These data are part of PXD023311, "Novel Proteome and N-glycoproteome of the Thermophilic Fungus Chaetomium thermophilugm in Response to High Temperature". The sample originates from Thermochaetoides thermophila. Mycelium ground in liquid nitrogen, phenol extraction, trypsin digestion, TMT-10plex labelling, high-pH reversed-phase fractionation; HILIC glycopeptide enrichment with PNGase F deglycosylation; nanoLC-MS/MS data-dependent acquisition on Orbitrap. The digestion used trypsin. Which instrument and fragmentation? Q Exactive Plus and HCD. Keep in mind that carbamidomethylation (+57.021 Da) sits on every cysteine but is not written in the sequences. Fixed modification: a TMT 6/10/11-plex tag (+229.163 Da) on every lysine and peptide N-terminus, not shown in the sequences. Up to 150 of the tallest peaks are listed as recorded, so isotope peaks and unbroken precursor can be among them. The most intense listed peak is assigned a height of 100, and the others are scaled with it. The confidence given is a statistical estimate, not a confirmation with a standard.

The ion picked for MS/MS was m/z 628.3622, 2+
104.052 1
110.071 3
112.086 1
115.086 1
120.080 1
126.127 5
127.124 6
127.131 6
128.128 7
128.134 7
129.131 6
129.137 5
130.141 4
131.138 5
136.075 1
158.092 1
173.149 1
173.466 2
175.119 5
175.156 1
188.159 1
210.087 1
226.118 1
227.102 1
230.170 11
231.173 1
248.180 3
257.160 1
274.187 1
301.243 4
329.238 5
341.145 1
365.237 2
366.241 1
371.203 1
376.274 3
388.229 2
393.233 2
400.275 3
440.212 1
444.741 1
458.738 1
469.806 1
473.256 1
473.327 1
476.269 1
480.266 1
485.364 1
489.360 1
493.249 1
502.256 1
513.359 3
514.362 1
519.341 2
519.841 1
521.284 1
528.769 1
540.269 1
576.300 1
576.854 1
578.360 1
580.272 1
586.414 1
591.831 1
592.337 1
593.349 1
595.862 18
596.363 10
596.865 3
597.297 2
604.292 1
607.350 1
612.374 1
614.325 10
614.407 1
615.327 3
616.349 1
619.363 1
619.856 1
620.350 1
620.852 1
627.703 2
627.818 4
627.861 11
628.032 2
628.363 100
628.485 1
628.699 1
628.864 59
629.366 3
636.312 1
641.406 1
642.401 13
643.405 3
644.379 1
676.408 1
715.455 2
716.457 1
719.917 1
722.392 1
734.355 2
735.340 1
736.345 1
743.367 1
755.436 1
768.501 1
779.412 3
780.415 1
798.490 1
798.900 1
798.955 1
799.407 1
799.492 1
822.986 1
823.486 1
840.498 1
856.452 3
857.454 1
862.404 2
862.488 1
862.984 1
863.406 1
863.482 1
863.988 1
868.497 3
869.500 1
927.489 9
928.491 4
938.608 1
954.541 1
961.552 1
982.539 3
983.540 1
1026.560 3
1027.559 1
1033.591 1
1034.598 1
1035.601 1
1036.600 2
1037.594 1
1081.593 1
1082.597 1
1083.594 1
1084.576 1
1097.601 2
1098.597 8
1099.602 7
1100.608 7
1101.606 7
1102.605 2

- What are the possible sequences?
  VALEPENVR, high, 99%

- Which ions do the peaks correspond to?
  112.086 = imm. R-NH3, 126.127 = reporter, 127.124 = reporter, 127.131 = reporter, 128.128 = reporter, 128.134 = reporter, 129.131 = reporter, 129.137 = reporter, 130.141 = reporter, 131.138 = reporter, 158.092 = y1-NH3, 175.119 = y1, 230.170 = intact tag, 231.173 = intact tag 13C, 257.160 = y2-NH3, 274.187 = y2, 301.243 = a1, 329.238 = b1, 341.145 = PEN internal, 371.203 = y3-NH3, 388.229 = y3, 400.275 = b2, 440.212 = PENV internal, 485.364 = a3, 513.359 = b3, 514.362 = b3 13C, 597.297 = y5-NH3, 614.325 = y5, 614.407 = a4, 615.327 = y5 13C, 619.363 = p-H2O 2+, 628.363 = p 2+, 628.864 = p 2+ 13C, 629.366 = p 2+ 13C2, 642.401 = b4, 643.405 = b4 13C, 743.367 = y6, 840.498 = a6, 856.452 = y7, 857.454 = y7 13C, 868.497 = b6, 869.500 = b6 13C, 927.489 = y8, 928.491 = y8 13C, 954.541 = a7, 982.539 = b7, 983.540 = b7 13C

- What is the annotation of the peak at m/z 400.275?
  That's b2 at m/z 400.275, in other words the first 2 residues (VA), charge 1+.